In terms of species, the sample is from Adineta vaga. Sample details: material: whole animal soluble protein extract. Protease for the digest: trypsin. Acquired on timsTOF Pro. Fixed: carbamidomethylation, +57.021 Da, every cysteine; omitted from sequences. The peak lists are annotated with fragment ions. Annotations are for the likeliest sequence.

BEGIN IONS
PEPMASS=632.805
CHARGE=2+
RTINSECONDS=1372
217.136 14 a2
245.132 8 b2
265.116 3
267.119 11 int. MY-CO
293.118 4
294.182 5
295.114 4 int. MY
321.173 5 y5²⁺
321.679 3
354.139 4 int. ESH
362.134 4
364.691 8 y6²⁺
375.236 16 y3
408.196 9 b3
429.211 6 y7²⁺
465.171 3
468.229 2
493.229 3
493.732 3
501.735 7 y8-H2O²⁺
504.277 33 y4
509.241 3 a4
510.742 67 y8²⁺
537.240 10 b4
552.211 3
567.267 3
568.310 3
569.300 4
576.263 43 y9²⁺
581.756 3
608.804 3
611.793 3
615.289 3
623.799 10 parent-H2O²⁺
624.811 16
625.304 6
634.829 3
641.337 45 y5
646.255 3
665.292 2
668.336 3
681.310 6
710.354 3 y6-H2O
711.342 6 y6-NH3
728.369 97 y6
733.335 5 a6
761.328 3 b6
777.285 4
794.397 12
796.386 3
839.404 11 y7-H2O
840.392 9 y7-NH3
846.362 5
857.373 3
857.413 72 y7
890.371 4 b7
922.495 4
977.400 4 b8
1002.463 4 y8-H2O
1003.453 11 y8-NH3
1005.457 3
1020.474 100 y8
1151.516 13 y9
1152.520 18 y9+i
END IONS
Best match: IMYESHESLR
Conf.: low
Lower-ranked matches: LMYESHESLR, low
The sequence fits with Ile and with Leu.